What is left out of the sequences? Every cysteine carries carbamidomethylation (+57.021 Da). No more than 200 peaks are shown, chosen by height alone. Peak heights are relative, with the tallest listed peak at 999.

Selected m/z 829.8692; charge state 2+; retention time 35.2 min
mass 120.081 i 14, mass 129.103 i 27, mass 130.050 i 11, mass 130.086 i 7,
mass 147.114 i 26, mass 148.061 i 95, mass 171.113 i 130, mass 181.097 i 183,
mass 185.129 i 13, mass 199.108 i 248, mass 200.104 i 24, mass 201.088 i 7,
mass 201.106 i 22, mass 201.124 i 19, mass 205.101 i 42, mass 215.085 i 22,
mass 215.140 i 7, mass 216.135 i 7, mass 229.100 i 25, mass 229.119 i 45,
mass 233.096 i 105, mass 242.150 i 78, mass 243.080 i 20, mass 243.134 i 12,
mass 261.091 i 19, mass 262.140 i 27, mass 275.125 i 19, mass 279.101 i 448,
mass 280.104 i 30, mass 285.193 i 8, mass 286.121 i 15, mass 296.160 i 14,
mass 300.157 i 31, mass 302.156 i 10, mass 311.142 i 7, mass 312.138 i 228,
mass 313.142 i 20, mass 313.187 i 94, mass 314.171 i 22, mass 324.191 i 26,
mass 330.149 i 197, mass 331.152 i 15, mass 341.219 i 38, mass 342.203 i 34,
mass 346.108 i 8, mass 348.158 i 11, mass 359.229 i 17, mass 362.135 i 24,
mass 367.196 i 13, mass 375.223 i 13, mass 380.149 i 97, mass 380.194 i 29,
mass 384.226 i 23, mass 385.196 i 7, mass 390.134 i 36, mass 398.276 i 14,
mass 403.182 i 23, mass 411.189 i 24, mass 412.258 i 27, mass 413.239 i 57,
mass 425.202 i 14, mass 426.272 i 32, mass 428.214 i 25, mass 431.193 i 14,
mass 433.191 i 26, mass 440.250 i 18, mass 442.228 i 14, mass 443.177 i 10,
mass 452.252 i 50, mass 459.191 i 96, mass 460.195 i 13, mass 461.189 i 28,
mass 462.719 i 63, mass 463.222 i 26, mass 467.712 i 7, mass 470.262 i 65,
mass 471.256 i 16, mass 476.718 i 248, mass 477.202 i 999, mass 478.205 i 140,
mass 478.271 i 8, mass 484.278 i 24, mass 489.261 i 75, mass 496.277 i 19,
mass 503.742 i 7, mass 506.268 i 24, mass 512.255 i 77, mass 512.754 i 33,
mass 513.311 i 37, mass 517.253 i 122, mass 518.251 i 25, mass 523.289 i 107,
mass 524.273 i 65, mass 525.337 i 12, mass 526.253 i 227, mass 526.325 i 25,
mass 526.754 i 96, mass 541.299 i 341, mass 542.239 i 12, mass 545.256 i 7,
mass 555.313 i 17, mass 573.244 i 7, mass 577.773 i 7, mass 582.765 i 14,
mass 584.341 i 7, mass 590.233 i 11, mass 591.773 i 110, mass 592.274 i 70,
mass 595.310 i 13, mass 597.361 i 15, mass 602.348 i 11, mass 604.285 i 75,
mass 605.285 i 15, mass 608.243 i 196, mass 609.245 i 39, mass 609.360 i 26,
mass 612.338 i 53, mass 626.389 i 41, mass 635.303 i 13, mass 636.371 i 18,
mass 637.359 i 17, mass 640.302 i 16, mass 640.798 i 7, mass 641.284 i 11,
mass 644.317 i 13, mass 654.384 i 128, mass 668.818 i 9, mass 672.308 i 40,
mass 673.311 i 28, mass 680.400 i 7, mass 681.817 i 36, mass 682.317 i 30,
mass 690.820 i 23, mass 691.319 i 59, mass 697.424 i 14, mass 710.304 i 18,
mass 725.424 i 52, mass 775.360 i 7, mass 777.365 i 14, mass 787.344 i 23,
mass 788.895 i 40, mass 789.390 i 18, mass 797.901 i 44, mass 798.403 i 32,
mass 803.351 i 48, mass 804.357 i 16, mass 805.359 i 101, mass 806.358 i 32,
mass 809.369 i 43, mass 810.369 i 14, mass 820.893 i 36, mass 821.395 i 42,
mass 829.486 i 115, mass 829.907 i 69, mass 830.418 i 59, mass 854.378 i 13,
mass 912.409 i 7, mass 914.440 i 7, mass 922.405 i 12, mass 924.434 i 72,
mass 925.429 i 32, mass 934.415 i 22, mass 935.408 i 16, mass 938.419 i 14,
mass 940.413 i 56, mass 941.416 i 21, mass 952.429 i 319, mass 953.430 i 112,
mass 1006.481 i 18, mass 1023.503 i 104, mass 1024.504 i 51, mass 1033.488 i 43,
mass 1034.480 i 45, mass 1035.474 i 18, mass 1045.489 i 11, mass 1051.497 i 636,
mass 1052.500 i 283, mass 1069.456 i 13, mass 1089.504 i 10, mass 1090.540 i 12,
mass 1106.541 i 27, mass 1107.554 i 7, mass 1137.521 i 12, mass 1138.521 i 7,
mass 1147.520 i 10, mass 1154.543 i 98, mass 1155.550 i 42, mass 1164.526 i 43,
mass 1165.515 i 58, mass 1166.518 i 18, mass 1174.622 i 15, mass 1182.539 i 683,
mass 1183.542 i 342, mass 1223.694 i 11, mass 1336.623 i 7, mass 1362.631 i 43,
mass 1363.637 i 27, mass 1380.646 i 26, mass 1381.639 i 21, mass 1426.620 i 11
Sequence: LEHHSSNFVMPTME
Conf.: confident, 99%
Modified residues: none
Mass error: +0.6 ppm
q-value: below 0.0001
Protein: methylmalonate-semialdehyde dehydrogenase (CoA acylating) (mmsA, A0A6L9JF16)
Position in protein: 490-503
Observed mass: 1657.724 Da
Order not fixed by the main ion series: L1-E2
Peak labels: 120.081 Imm-F, 130.050 y1-H2O, 148.061 y1, 171.113 PT-CO internal, 181.097 PT-H2O internal, 199.108 PT internal, 201.106 MP-CO internal, 205.101 TM-CO internal, 215.085 TM-H2O internal, 215.140 a2, 229.100 MP internal, 233.096 TM internal, 243.134 b2, 261.091 y2-H2O, 275.125 HH internal, 279.101 y2, 280.104 y2 isotope, 312.138 MPT-H2O internal, 313.142 MPT-H2O internal isotope, 330.149 MPT internal, 331.152 MPT internal isotope, 362.135 y3-H2O, 380.149 y3, 380.194 b3, 403.182 b7 2+, 459.191 y4-H2O, 460.195 y4-H2O isotope, 461.189 MPTM internal, 467.712 b8-H2O 2+, 476.718 b8 2+, 477.202 y4, 478.205 y4 isotope, 489.261 a4, 517.253 b4, 518.251 b4 isotope, 526.253 b9 2+, 526.754 b9 2+ isotope, 582.765 b10-H2O 2+, 590.233 y5-H2O, 591.773 b10 2+, 592.274 b10 2+ isotope, 604.285 b5, 605.285 b5 isotope, 608.243 y5, 609.245 y5 isotope, 640.302 b11 2+, 640.798 b11 2+ isotope, 681.817 b12-H2O 2+, 682.317 b12-H2O 2+ isotope, 690.820 b12 2+, 691.319 b6, 777.365 a7, 787.344 b7-H2O, 805.359 b7, 806.358 b7 isotope, 854.378 y7, 924.434 a8, 925.429 a8 isotope, 934.415 b8-H2O, 935.408 b8-H2O isotope, 952.429 b8, 953.430 b8 isotope, 1023.503 a9, 1024.504 a9 isotope, 1033.488 b9-H2O, 1034.480 b9-NH3, 1035.474 b9-NH3 isotope, 1051.497 b9, 1052.500 b9 isotope, 1154.543 a10, 1155.550 a10 isotope, 1164.526 b10-H2O, 1165.515 b10-NH3, 1166.518 b10-NH3 isotope, 1182.539 b10, 1183.542 b10 isotope, 1362.631 b12-H2O, 1363.637 b12-H2O isotope, 1380.646 b12, 1381.639 b12 isotope

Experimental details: Species: Photorhabdus laumondii. Proteins were proteolysed with trypsin. Spectrometer: Q Exactive.